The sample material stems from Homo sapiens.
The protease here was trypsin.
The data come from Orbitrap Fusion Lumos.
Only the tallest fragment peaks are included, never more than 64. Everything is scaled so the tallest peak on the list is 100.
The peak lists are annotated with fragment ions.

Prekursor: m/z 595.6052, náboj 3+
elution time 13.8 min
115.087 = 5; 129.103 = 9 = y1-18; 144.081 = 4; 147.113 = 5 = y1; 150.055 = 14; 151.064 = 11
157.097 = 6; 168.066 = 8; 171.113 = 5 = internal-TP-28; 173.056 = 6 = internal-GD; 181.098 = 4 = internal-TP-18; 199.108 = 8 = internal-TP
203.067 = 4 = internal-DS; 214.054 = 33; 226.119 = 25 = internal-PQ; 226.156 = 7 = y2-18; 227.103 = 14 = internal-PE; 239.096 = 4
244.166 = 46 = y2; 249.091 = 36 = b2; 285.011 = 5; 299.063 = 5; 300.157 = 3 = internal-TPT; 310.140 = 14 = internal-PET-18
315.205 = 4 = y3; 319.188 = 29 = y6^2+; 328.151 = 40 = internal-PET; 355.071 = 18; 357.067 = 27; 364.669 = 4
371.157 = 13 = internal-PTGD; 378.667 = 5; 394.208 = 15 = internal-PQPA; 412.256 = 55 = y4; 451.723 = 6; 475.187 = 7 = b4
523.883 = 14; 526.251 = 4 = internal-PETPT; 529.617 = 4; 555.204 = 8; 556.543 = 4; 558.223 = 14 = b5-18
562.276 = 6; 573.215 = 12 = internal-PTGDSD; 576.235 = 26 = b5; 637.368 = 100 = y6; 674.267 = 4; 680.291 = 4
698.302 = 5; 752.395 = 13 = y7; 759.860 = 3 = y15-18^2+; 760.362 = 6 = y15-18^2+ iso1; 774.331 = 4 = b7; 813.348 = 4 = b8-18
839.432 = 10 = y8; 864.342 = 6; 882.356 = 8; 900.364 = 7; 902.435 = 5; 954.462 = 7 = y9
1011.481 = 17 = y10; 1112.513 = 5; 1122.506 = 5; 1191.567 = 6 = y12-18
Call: TM[+15.9949]PETPTGDSDPQPAPK
Confidence in the match: 99%
Modifications: oxidation on M2 | Chemical formula: C74H117N19O30S | Precursor error: +0.2 ppm | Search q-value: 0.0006 | Protein's organism: Homo sapiens | Precursor neutral mass: 1783.794 Da | Residues the ladder does not order: T1-M2, P3-E4, P6-T7, P12-Q13